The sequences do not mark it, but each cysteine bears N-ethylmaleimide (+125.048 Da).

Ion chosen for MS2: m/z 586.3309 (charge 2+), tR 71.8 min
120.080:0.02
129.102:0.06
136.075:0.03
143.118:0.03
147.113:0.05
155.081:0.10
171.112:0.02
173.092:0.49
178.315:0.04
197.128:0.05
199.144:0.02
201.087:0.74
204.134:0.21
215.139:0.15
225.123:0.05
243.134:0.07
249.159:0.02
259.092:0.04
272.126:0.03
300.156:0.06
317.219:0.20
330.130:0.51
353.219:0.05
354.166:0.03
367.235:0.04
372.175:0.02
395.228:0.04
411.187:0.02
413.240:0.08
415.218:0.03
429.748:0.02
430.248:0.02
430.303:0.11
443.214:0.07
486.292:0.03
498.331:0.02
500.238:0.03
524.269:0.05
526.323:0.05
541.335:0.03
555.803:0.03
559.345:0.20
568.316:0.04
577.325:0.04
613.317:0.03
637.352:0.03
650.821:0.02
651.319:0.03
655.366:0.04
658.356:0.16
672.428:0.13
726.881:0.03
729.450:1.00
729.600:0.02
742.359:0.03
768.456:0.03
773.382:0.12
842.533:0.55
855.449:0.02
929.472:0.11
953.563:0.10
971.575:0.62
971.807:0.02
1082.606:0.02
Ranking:
1) AEELGLEILGK 0.99
PTMs: none; Elemental formula: C52H90N12O18; Monoisotopic mass: 1170.6496 Da; Bonds covered: 9 of 10; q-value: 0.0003; Precursor neutral mass: 1170.647 Da; Residues whose order the peaks leave open: A1-E2
Annotation:
- 147.113: y1
- 204.134: y2
- 317.219: y3
- 430.303: y4
- 559.345: y5
- 672.428: y6
- 729.450: y7
- 842.533: y8
- 971.575: y9
- 486.292: y9++
- 201.087: b2
- 330.130: b3
- 443.214: b4
- 500.238: b5
- 613.317: b6
- 742.359: b7
- 855.449: b8
- 129.102: y1-H2O
- 541.335: y5-H2O
- 953.563: y9-H2O
- 1082.606: y10-H2O
- 173.092: a2
- 415.218: a4
- 577.325: p-H2O++
- 143.118: int(LG-CO)
- 171.112: int(LG)
- 215.139: int(EL-CO)
- 225.123: int(EL-H2O)
- 243.134: int(EL)
- 259.092: int(EE)
- 300.156: int(ELG)
- 354.166: int(EEL-H2O)
- 372.175: int(EEL)
- 413.240: int(ELGL)

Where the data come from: Species listed for the study: Yarrowia lipolytica and Rhodotorula toruloides. Proteins were digested with trypsin. Frag. method: HCD.